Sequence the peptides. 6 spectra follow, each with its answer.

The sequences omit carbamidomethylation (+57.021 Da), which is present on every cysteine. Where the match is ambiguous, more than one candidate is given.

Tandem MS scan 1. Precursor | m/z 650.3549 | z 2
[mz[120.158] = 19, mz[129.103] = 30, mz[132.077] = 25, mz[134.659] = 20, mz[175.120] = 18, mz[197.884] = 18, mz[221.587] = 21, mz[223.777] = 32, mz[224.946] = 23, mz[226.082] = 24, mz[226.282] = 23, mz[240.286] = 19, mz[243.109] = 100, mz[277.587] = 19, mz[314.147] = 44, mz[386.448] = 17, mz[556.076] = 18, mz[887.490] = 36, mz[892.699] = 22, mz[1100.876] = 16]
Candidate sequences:
* NQAVVNEIEKR 90%
Share of listed intensity explained: 41% | Residues whose order the peaks leave open: N1-Q2, V5-K10
Marked peaks: 175.12: y1+, 226.08: b2-NH3+, 243.11: b2+, 314.15: b3+, 887.49: y7+

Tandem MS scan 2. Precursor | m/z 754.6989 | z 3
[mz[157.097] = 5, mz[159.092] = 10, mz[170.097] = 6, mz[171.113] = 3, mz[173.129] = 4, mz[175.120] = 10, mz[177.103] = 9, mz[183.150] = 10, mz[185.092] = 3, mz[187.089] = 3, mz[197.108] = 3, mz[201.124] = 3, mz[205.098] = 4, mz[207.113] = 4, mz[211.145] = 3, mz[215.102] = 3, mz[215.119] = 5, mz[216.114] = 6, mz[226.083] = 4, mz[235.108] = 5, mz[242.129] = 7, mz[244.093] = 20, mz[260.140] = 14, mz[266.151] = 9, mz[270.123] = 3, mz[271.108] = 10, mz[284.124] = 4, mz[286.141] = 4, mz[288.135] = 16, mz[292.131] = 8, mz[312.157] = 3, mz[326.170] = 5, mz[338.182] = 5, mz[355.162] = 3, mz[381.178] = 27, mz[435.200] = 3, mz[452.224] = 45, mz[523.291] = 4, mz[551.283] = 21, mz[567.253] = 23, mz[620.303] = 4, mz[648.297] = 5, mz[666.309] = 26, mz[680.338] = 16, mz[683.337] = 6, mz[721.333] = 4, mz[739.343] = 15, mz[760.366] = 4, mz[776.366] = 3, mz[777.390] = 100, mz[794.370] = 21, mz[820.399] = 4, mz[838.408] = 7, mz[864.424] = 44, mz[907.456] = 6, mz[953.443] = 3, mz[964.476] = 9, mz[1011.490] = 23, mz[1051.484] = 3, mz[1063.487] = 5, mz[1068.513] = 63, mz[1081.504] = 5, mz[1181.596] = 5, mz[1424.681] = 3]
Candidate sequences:
* WTPPADAVDQLGFSPLDNYR 99%
Share of listed intensity explained: 81% | Residues whose order the peaks leave open: W1-T2, P3-A7
Marked peaks: 157.10: int(SP-CO), 159.09: immonium W, 171.11: int(AV), 175.12: y1+, 177.10: int(GF-CO), 183.15: int(PL-CO), 185.09: int(SP), 205.10: int(GF), 207.11: int(FS-CO), 211.15: int(PL), 215.10: int(VD), 235.11: int(FS), 244.09: int(DQ), 260.14: a2+, 266.15: int(PPA), 270.12: b2-H2O+, 284.12: int(PAD), 286.14: int(DAV), 288.14: b2+, 292.13: int(GFS), 326.17: int(PLD), 338.18: y2+, 355.16: int(PADA), 381.18: int(PPAD), 435.20: y3-NH3+, 452.22: y3+, 551.28: int(PPADAV), 567.25: y4+, 680.34: y5+, 721.33: b7-H2O+, 739.34: b7+, 760.37: y6-NH3+, 777.39: y6+, 820.40: b8-H2O+, 838.41: b8+, 864.42: y7+, 953.44: b9+, 1011.49: y8+, 1051.48: y9-NH3+, 1063.49: b10-H2O+, 1068.51: y9+, 1081.50: b10+, 1181.60: y10+, 1424.68: y12+

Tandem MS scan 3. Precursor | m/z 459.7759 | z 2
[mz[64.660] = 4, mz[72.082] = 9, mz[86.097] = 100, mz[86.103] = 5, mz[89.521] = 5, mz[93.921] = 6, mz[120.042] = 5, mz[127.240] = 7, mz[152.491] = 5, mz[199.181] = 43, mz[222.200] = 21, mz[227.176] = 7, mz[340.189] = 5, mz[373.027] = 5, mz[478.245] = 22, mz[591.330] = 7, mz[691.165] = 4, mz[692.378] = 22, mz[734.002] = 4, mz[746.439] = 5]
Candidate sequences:
* LLTIMATR 90%
Share of listed intensity explained: 69% | Residues whose order the peaks leave open: M5-R8
Marked peaks: 86.10: immonium L/I, 199.18: a2+, 227.18: b2+, 478.25: y4+, 591.33: y5+, 692.38: y6+

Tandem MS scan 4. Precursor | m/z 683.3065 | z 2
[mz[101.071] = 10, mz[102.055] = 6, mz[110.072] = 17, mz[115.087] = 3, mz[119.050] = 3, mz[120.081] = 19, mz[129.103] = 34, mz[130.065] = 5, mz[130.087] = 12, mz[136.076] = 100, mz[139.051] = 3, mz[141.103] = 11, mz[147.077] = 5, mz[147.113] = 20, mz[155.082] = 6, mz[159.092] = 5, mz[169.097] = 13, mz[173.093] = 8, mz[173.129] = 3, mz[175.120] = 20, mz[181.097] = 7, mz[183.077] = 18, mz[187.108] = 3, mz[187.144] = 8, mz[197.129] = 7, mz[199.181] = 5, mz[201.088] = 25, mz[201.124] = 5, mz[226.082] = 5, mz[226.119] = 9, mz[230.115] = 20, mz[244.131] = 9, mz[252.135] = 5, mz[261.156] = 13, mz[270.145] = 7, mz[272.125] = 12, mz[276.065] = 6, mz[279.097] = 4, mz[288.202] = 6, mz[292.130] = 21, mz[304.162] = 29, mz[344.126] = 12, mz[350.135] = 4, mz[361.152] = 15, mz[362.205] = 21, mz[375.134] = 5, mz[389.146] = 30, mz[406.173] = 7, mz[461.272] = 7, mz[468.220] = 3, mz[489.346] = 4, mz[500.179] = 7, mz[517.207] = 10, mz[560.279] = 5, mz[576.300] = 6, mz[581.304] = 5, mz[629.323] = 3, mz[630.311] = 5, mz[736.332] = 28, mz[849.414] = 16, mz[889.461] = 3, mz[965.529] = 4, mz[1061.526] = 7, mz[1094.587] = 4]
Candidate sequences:
* (pyro)-QNYQICDVTNK 99%
Share of listed intensity explained: 53% | Residues whose order the peaks leave open: Q1-N2
Marked peaks: 101.07: immonium Q, 129.10: y1-H2O+, 130.09: y1-NH3+, 136.08: immonium Y, 147.11: y1+, 173.13: int(VT-CO), 201.12: int(VT), 226.08: b2+, 244.13: y2-NH3+, 261.16: y2+, 276.07: int(CD), 292.13: int(YQ), 361.15: a3+, 362.21: y3+, 375.13: int(CDV), 389.15: b3+, 406.17: int(NYQ), 461.27: y4+, 500.18: b4-NH3+, 517.21: b4+, 576.30: y5+, 736.33: y6+, 849.41: y7+

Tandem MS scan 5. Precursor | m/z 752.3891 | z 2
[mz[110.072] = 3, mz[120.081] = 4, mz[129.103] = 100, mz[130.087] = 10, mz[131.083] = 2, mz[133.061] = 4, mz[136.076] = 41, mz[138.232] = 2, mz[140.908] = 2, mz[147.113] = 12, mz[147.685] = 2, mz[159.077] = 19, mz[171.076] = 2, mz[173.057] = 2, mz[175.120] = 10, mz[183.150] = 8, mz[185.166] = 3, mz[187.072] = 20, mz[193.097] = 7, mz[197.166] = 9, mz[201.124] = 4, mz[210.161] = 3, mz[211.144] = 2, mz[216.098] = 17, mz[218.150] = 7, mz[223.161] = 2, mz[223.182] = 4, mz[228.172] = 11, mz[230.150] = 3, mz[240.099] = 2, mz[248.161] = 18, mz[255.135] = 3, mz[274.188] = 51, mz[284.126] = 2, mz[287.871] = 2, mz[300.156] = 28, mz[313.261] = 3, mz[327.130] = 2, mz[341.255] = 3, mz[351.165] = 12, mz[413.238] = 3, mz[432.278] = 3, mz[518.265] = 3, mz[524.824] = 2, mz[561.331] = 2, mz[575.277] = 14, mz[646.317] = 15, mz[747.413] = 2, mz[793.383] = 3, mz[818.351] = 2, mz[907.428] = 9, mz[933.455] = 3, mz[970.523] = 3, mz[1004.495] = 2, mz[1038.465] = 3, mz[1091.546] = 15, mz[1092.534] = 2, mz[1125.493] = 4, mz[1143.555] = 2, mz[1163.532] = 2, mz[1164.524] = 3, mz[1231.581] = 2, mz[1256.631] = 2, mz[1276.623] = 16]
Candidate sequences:
* DALISAADKETDVR 99%
Share of listed intensity explained: 28% | Residues whose order the peaks leave open: D1-A2, A7-D8, K9-D12
Marked peaks: 159.08: a2+, 175.12: y1+, 187.07: b2+, 274.19: y2+, 300.16: b3+, 413.24: b4+, 747.41: y6+, 933.46: y8+, 1004.50: y9+, 1091.55: y10+

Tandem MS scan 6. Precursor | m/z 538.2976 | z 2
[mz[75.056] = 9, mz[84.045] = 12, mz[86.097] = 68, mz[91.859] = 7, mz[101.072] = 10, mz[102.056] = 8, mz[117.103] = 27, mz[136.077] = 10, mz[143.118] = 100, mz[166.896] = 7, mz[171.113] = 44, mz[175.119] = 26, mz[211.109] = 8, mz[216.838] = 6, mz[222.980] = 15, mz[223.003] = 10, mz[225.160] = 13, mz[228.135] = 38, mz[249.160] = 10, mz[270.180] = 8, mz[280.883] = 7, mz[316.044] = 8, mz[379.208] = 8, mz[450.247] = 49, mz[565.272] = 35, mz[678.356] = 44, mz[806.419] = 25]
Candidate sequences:
* GIVQIDAGFR 99%
Share of listed intensity explained: 76% | Residues whose order the peaks leave open: G1-I2, G8-F9
Marked peaks: 84.05: immonium Q-NH3, 86.10: immonium L/I, 101.07: immonium Q, 143.12: a2+, 171.11: b2+, 175.12: y1+, 228.14: int(VQ), 270.18: b3+, 379.21: y3+, 450.25: y4+, 565.27: y5+, 678.36: y6+, 806.42: y7+

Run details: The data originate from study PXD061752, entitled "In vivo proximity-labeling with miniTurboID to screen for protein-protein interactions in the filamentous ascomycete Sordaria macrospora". The sample was obtained from Sordaria macrospora. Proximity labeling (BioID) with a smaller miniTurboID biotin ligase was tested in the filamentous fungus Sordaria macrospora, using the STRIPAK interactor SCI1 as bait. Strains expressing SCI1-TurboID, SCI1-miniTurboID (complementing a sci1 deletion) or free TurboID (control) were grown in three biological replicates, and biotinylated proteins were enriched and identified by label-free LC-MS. Digestion of the proteins employed trypsin. MS used: Q Exactive HF. These are deconvoluted peaks, so an ion of higher charge, the precursor included, can appear at its 1+ m/z.